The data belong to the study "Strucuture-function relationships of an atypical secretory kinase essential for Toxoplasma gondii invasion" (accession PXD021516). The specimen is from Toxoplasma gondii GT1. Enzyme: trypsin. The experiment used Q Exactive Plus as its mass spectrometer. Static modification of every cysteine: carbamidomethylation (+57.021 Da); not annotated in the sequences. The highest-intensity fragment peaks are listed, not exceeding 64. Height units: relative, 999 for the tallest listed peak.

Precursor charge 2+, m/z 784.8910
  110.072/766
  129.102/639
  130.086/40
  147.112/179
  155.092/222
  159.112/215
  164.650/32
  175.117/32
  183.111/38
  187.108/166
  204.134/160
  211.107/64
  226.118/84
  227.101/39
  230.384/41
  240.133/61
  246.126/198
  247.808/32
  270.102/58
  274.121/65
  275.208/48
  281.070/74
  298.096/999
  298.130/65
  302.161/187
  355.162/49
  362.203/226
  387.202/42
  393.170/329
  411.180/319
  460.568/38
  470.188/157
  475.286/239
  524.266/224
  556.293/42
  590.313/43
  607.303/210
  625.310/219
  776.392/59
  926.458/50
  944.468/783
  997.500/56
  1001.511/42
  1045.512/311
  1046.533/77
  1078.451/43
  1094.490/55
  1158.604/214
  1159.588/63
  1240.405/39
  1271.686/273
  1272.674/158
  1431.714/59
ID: HCILTPQEDLGTGK, probability 99%
Modified residues: only the fixed ones
Theoretical neutral mass: 1567.7664 Da
Precursor mass error: +0.6 ppm
Share of listed intensity explained: 80%
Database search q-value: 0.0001
Protein: Nuclease and tudor domain-containing protein (TGGT1_238050, S7URW3)
Residues: 944-957
Species: Toxoplasma gondii
Residues whose order the peaks leave open: P6-E8, G11-T12
Annotated peaks: b2 at 298.096, y9 at 944.468, Imm-H at 110.072, y1-H2O at 129.102, b3-H2O at 393.170, b3 at 411.180, y10 at 1045.512, y12 at 1271.686, y5 at 475.286, y4 at 362.203, b4 at 524.266, b5 at 625.310, y11 at 1158.604, b5-H2O at 607.303, internal-CI-CO at 246.126, y1 at 147.112, y2-NH3 at 187.108, y2 at 204.134, internal-PQED at 470.188, internal-PQ at 226.118, internal-CI at 274.121, y13 at 1431.714, a2 at 270.102, b9 at 1094.490, y9-H2O at 926.458, internal-PQE at 355.162, y6 at 590.313, internal-CIL at 387.202, y1-NH3 at 130.086